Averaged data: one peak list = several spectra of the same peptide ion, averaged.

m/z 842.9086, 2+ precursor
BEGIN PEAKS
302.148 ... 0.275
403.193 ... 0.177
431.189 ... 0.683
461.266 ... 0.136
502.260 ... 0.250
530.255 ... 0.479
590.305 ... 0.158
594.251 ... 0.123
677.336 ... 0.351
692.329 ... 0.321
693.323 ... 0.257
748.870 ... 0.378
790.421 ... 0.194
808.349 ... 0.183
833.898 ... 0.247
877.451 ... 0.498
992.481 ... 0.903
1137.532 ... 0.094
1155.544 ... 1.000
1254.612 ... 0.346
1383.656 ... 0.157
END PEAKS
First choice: GMLEVYN[Deamidated]SLSEEGKK (confidence 0.99)
Modified residues: deamidation on N7
Formula: C72H117N17O27S
Share of listed intensity explained: 98%
Explained peaks: 1155.544 y10, 992.481 y9, 431.189 b4, 877.451 y8, 530.255 b5, 748.870 y13++, 677.336 y6, 1254.612 y11, 692.329 y12++, 302.148 b3, 693.323 b6, 502.260 a5, 833.898 parent-H2O++, 790.421 y7, 808.349 b7, 403.193 a4, 590.305 y5, 1383.656 y12, 461.266 y4, 1137.532 y10-H2O

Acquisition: The sample material stems from Zea mays. Precursors were fragmented using CID.